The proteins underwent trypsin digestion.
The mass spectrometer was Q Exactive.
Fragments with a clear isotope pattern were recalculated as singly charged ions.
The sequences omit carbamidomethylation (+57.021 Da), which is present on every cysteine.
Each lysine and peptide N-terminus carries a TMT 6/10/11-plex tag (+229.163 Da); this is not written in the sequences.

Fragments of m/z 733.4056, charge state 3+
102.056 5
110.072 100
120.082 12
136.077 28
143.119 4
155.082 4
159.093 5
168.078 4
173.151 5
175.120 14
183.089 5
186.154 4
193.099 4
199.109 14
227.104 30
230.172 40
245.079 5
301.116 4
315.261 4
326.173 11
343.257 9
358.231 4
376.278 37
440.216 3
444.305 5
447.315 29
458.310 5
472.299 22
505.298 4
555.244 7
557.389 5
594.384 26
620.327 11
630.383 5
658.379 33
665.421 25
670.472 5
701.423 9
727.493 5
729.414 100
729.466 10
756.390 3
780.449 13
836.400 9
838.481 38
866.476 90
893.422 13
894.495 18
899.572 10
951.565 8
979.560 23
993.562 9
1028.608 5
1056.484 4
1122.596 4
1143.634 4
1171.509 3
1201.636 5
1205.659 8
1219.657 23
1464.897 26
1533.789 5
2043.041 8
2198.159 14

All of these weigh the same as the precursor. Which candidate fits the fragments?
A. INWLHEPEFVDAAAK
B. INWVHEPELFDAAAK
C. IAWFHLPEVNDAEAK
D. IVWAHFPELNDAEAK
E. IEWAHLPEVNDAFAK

IEWAHLPEVNDAFAK (E). For the b and y ions, the match counts are 3 for A, 3 for B, 4 for C, 3 for D and 17 for E.

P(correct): 99%
What each peak is: {"immonium E": 102.06, "immonium H": 110.07, "immonium F": 120.08, "immonium W": 159.09, "internal-PE-CO": 199.11, "internal-PE": 227.10, "whole tag": 230.17, "internal-NDA": 301.12, "a1": 315.26, "internal-PEV": 326.17, "b1": 343.26, "y1": 376.28, "internal-PEVN": 440.22, "a2": 444.31, "y2": 447.32, "b2": 472.30, "internal-PEVND": 555.24, "y3": 594.38, "a3": 630.38, "b3": 658.38, "y4": 665.42, "a4": 701.42, "b4": 729.41, "y5": 780.45, "a5": 838.48, "b5": 866.48, "y6": 894.50, "a6": 951.57, "b6": 979.56, "y7": 993.56, "y8": 1122.60, "y9-H2O": 1201.64, "b8": 1205.66, "y9": 1219.66, "b11": 1533.79}